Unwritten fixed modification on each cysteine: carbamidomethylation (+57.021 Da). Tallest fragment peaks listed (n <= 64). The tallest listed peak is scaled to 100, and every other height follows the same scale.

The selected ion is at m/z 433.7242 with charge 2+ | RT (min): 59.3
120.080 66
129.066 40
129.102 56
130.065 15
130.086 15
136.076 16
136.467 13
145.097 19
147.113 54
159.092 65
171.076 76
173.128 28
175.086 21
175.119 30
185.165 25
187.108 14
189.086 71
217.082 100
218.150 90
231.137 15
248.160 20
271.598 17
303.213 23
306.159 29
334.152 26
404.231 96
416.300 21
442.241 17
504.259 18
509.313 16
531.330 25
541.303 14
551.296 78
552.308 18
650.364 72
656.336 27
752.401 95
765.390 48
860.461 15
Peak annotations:
m/z 120.080: F immonium
m/z 129.102: y(1)-H2O
m/z 130.086: y(1)-NH3
m/z 147.113: y(1)
m/z 159.092: W immonium
m/z 189.086: a(2)
m/z 217.082: b(2)
m/z 218.150: y(2)
m/z 306.159: internal FW-CO
m/z 334.152: internal FW
m/z 404.231: y(3)
m/z 504.259: internal VFWA
m/z 551.296: y(4)
m/z 650.364: y(5)
m/z 765.390: y(6)
Best match: TDVFWAK (0.99)
Chemical formula: C42H59N9O11
Monoisotopic mass: 865.4334 Da
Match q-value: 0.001
Source protein: Prothrombin (F2, P00734)
Taxon: Homo sapiens
Precursor neutral mass: 865.434 Da
Order taken from the database: none

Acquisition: Species: Homo sapiens. Experimental condition: material: L-PRF conditioned medium; extract: conditioned medium, 3 kDa ultrafiltration. Digestion enzyme: trypsin. Note that the data were acquired on LTQ Orbitrap Elite with HCD fragmentation.